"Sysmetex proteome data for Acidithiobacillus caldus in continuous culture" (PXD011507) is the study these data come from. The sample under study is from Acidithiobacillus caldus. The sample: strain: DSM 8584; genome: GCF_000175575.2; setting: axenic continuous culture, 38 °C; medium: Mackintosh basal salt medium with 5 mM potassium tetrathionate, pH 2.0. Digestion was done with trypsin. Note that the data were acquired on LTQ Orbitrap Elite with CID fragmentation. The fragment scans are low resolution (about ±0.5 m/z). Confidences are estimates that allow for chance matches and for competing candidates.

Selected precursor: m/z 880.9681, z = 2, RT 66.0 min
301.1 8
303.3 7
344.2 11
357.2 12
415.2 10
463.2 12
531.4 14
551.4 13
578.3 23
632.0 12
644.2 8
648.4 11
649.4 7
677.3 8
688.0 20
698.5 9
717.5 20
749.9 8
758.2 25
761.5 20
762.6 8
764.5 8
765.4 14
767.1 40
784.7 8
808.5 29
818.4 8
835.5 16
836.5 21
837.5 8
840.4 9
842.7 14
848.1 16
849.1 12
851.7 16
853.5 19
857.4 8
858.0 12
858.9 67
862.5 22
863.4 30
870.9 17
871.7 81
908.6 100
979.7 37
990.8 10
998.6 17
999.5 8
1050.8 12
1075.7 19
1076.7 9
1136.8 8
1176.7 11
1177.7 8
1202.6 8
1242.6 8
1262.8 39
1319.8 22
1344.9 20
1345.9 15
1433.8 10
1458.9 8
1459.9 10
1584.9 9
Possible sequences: {"VEVNGPDAAPLFQYLK": "very strong"}
Modifications: none
Precursor error: +4.1 ppm
Share of listed intensity explained: 43%
Species: Acidithiobacillus caldus
Residues the ladder does not order: V1-E2, P6-D7, P10-L11, Q13-K16
Assigned peaks:
  908.6 y7
  871.7 prec-18^2
  767.1 y14^2
  1262.8 y11
  979.7 y8
  1319.8 y12
  836.5 b9-17
  717.5 y13^2
  853.5 b9
  835.5 b9-18
  765.4 b8-17
  551.4 y4
  1050.8 y9
  632.0 y11^2
  1433.8 y13
  698.5 y5
  837.5 b9-17+i
  764.5 b8-18